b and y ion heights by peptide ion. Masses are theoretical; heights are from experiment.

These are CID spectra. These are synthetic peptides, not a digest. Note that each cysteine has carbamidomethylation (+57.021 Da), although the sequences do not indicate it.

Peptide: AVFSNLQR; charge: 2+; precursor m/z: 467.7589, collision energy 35
- 171.11 | 16 "b2"
- 175.12 | 10 "y1"
- 303.18 | 12 "y2"
- 318.18 | 9 "b3"
- 382.71 | 100 "y6++"
- 405.21 | 4 "b4"
- 416.26 | 7 "y3"
- 432.24 | 3 "y7++"
- 519.26 | 2 "b5"
- 530.30 | 8 "y4"
- 617.34 | 25 "y5"
- 632.34 | 7 "b6"
- 760.40 | 11 "b7"
- 764.40 | 80 "y6"

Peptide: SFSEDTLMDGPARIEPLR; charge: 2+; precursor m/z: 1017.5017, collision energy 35
- 385.26 | 14 "y3"
- 504.80 | 62 "y9++"
- 514.30 | 2 "y4"
- 562.31 | 2 "y10++"
- 566.21 | 2 "b5"
- 627.38 | 6 "y5"
- 667.26 | 4 "b6"
- 684.38 | 2 "y12++"
- 734.90 | 27 "y13++"
- 780.34 | 5 "b7"
- 783.48 | 4 "y6"
- 792.41 | 11 "y14++"
- 854.52 | 4 "y7"
- 900.45 | 3 "y16++"
- 911.38 | 3 "b8"
- 951.57 | 2 "y8"
- 973.99 | 3 "y17++"
- 1008.59 | 100 "y9"
- 1026.41 | 2 "b9"
- 1123.62 | 1 "y10"
- 1407.62 | 2 "b13"
- 1520.70 | 1 "b14"
- 1649.75 | 11 "b15"
- 1859.88 | 2 "b17"

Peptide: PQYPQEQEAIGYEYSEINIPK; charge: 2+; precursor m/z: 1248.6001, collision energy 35
- 389.18 | 6 "b3"
- 471.29 | 4 "y4"
- 584.38 | 6 "y5"
- 614.29 | 4 "b5"
- 713.42 | 3 "y6"
- 743.34 | 9 "b6"
- 800.45 | 7 "y7"
- 871.39 | 9 "b7"
- 941.96 | 2 "y16++"
- 963.51 | 15 "y8"
- 1000.44 | 14 "b8"
- 1054.51 | 40 "y18++"
- 1071.47 | 18 "b9"
- 1092.56 | 21 "y9"
- 1136.04 | 53 "y19++"
- 1184.56 | 62 "b10"
- 1200.07 | 2 "y20++"
- 1255.62 | 4 "y10"
- 1312.64 | 100 "y11"
- 1404.64 | 13 "b12"
- 1425.73 | 24 "y12"
- 1496.76 | 29 "y13"
- 1533.69 | 11 "b13"
- 1625.81 | 16 "y14"
- 1696.75 | 6 "b14"
- 1753.86 | 11 "y15"
- 1783.78 | 2 "b15"
- 1882.91 | 6 "y16"
- 1912.82 | 4 "b16"

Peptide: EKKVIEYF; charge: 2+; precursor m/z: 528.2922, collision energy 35
- 166.09 | 40 "y1"
- 243.16 | 8 "b4++"
- 258.14 | 2 "b2"
- 329.15 | 100 "y2"
- 364.22 | 2 "b6++"
- 386.24 | 3 "b3"
- 445.75 | 25 "b7++"
- 458.19 | 13 "y3"
- 463.77 | 48 "y7++"
- 485.31 | 11 "b4"
- 571.28 | 8 "y4"
- 598.39 | 24 "b5"
- 670.34 | 4 "y5"
- 727.43 | 38 "b6"
- 798.44 | 39 "y6"
- 890.50 | 31 "b7"